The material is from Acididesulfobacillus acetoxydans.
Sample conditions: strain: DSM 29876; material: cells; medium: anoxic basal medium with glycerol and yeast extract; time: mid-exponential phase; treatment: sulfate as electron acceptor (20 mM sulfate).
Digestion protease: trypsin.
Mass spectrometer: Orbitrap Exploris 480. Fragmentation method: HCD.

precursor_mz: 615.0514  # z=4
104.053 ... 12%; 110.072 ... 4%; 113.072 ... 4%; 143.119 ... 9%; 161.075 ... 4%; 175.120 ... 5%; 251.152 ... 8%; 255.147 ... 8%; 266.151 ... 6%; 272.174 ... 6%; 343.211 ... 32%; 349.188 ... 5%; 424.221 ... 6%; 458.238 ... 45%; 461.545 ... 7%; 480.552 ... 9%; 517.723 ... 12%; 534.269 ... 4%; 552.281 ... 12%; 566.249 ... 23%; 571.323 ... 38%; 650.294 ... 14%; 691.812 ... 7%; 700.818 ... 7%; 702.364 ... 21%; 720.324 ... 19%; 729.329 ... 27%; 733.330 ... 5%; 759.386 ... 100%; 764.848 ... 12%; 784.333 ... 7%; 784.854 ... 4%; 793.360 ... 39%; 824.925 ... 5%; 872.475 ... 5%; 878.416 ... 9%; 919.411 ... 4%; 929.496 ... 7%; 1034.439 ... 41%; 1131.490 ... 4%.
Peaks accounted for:
imm M 104.053
imm H 110.072
y(1) 175.120
b(2) 251.152
y(2)-NH3 255.147
internal PPA 266.151
y(2) 272.174
y(3) 343.211
internal PPATG 424.221
y(4) 458.238
b(8)²⁺ 517.723
b(9)²⁺ 566.249
y(5) 571.323
b(11)²⁺ 650.294
b(12)-H2O²⁺ 691.812
b(12)²⁺ 700.818
y(6) 702.364
b(13)-H2O²⁺ 720.324
b(13)²⁺ 729.329
b(6) 733.330
y(7) 759.386
b(14)²⁺ 764.848
b(15)²⁺ 793.360
y(8) 872.475
b(17)²⁺ 878.416
b(7) 919.411
y(9) 929.496
b(8) 1034.439
b(9) 1131.490
Potential peptides:
1) IHDTEHWDPPATGAGIGMIDAPR (confidence 99%)
Molecular formula: C107H161N31O34S; Precursor error: +9.0 ppm; Intensity explained: 88%; Bond coverage: 17 of 22; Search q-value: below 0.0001; Protein: Ferredoxin hydrogenase (DEACI_0833, A0A8S0WWC6); Species: Acididesulfobacillus acetoxydans; Residues the ladder does not order: I1-H2, D3-H6, P10-A11